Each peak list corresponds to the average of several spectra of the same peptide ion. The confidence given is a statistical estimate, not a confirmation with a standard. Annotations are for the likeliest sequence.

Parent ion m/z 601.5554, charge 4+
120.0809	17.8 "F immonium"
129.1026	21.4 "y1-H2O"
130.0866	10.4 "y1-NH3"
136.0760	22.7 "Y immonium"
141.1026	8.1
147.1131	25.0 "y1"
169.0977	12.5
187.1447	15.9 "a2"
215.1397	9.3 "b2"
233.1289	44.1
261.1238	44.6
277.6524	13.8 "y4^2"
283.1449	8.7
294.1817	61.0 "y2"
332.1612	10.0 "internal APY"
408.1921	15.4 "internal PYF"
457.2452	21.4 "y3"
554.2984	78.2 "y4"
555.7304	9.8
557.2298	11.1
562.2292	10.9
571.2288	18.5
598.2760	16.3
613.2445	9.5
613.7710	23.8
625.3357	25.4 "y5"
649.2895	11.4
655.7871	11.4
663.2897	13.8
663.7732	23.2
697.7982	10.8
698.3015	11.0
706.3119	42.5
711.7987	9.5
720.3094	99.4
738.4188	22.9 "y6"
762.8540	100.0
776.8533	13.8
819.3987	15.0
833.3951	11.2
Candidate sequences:
  ITDAYAENPQIANLLLAPYFK with a potassium ion in place of a proton (+37.956 Da) (unlocalised), probability 0.90
Taxon: Escherichia coli

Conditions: The sample derives from Escherichia coli. The fragments were produced by HCD.